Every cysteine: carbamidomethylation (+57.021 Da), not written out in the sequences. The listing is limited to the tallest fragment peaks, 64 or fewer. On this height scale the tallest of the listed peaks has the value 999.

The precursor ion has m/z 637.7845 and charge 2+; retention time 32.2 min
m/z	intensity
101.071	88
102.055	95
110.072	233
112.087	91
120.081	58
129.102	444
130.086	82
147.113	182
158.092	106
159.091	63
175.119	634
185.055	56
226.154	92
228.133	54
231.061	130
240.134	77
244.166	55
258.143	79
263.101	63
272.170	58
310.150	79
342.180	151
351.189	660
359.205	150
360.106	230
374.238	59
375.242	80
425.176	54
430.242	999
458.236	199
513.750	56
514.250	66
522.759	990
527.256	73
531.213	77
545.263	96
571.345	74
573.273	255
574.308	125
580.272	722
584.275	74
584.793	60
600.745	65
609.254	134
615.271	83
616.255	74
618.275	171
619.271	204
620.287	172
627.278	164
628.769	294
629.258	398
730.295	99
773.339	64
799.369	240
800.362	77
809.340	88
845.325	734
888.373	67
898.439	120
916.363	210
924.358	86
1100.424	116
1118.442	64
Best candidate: DDEVDRDAPSR
P(correct): 99%
Other possibilities: none close
Formula: C49H79N17O23 | Mass error: +0.8 ppm | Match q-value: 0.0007 | Observed mass: 1273.554 Da | Stretches of unproven order: V4-D5, P9-S10
Explained peaks:
101.071	88	n/a
102.055	95	imm(E)
110.072	233	n/a
112.087	91	imm(R-NH3)
120.081	58	n/a
129.102	444	n/a
130.086	82	n/a
147.113	182	n/a
158.092	106	y1-NH3
159.091	63	n/a
175.119	634	y1
185.055	56	n/a
226.154	92	n/a
228.133	54	n/a
231.061	130	b2
240.134	77	n/a
244.166	55	n/a
258.143	79	n/a
263.101	63	n/a
272.170	58	n/a
310.150	79	n/a
342.180	151	y3-NH3
351.189	660	y6^2+
359.205	150	y3
360.106	230	b3
374.238	59	n/a
375.242	80	n/a
425.176	54	n/a
430.242	999	y4
458.236	199	y8^2+
513.750	56	y9-H2O^2+
514.250	66	y9-NH3^2+
522.759	990	y9^2+
527.256	73	y5-H2O
531.213	77	n/a
545.263	96	y5
571.345	74	n/a
573.273	255	n/a
574.308	125	n/a
580.272	722	y10^2+
584.275	74	n/a
584.793	60	n/a
600.745	65	n/a
609.254	134	n/a
615.271	83	n/a
616.255	74	n/a
618.275	171	n/a
619.271	204	n/a
620.287	172	n/a
627.278	164	n/a
628.769	294	n/a
629.258	398	n/a
730.295	99	b6
773.339	64	n/a
799.369	240	y7-NH3
800.362	77	n/a
809.340	88	n/a
845.325	734	b7
888.373	67	a8
898.439	120	y8-NH3
916.363	210	b8
924.358	86	n/a
1100.424	116	n/a
1118.442	64	n/a

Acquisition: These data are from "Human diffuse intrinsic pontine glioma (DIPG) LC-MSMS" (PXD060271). Biological source: Homo sapiens. Enzyme used for proteolysis: trypsin. The peptide ions were fragmented by HCD; the mass spectrometer was Q Exactive HF.